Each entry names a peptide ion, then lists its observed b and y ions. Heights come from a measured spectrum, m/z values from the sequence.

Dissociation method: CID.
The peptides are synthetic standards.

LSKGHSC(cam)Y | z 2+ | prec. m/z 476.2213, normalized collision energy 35
(182.081 21) y1
(201.123 15) b2
(305.669 6) b6++
(329.218 6) b3
(342.112 38) y2
(376.163 56) y6++
(385.684 100) b7++
(386.240 21) b4
(419.679 76) y7++
(429.144 32) y3
(523.299 62) b5
(566.203 6) y4
(610.331 29) b6
(623.224 35) y5
(751.319 50) y6
(770.361 18) b7
(838.351 35) y7

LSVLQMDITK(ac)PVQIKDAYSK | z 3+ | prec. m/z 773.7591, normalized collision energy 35
(300.192 4) b3
(413.276 6) b4
(468.245 4) y4
(476.759 2) y8++
(526.293 1) y9++
(541.334 8) b5
(574.819 16) y10++
(583.272 1) y5
(659.872 14) y11++
(672.375 5) b6
(710.396 34) y12++
(711.367 6) y6
(766.938 4) y13++
(787.402 3) b7
(824.451 61) y7
(889.971 100) y15++
(900.486 4) b8
(926.516 1) b16++
(952.510 2) y8
(954.001 87) y16++
(1001.534 3) b9
(1010.543 70) y17++
(1051.578 2) y9
(1060.077 23) y18++
(1103.593 11) y19++
(1148.631 8) y10
(1171.639 3) b10

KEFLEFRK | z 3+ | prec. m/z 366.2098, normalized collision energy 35
(225.645 100) y3++
(405.213 10) b3
(420.242 20) y6++
(450.282 30) y3
(475.758 50) b7++
(484.764 60) y7++
(647.340 10) b5

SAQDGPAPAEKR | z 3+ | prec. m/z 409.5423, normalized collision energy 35
(159.076 11) b2
(175.119 1) y1
(287.135 2) b3
(300.677 7) y5++
(303.214 3) y2
(336.195 1) y6++
(384.722 8) y7++
(402.162 5) b4
(413.233 2) y8++
(459.183 2) b5
(470.746 63) y9++
(526.754 35) b11++
(534.775 100) y10++
(570.294 3) y11++
(600.346 4) y5

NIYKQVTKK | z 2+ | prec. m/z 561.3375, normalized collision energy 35
(228.134 18) b2
(275.208 5) y2
(373.713 3) b6++
(376.255 8) y3
(391.198 22) b3
(447.774 59) y7++
(475.324 11) y4
(488.285 7) b8++
(504.316 21) y8++
(519.293 6) b4
(603.382 24) y5
(647.351 8) b5
(731.477 36) y6
(746.420 14) b6
(847.467 17) b7
(894.541 100) y7
(975.562 34) b8

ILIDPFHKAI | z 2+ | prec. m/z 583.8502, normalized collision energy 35
(203.139 1) y2
(227.175 14) b2
(331.234 5) y3
(340.259 6) b3
(356.711 13) y6++
(414.224 2) y7++
(418.737 4) b7++
(455.286 15) b4
(468.293 11) y4
(470.766 32) y8++
(482.784 2) b8++
(518.303 100) b9++
(527.308 30) y9++
(552.339 3) b5
(699.408 2) b6
(712.414 26) y6
(827.441 13) y7
(836.466 5) b7
(940.525 14) y8
(964.561 4) b8
(1035.599 3) b9

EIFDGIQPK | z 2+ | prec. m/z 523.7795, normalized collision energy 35
(243.134 11) b2
(244.166 40) y2
(372.224 55) y3
(390.202 4) b3
(402.716 73) y7++
(459.258 2) y8++
(485.308 12) y4
(505.229 13) b4
(542.330 4) y5
(562.251 2) b5
(657.357 100) y6
(675.335 2) b6
(803.393 5) b7
(804.425 43) y7
(900.446 1) b8

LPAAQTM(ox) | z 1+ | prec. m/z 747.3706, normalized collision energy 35
(211.144 1) b2
(267.101 20) y2
(282.181 4) b3
(353.218 7) b4
(395.159 12) y3
(466.197 30) y4
(481.277 90) b5
(537.234 15) y5
(582.325 100) b6
(634.286 53) y6

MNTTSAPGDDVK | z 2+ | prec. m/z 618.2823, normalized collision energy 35
(246.181 26) y2
(347.138 11) b3
(361.208 4) y3
(448.186 7) b4
(495.741 3) y10++
(533.257 3) y5
(535.218 9) b5
(552.762 7) y11++
(606.255 17) b6
(630.309 100) y6
(701.346 38) y7
(788.378 45) y8
(875.356 3) b9
(889.426 33) y9
(990.474 53) y10
(1089.452 4) b11
(1104.517 4) y11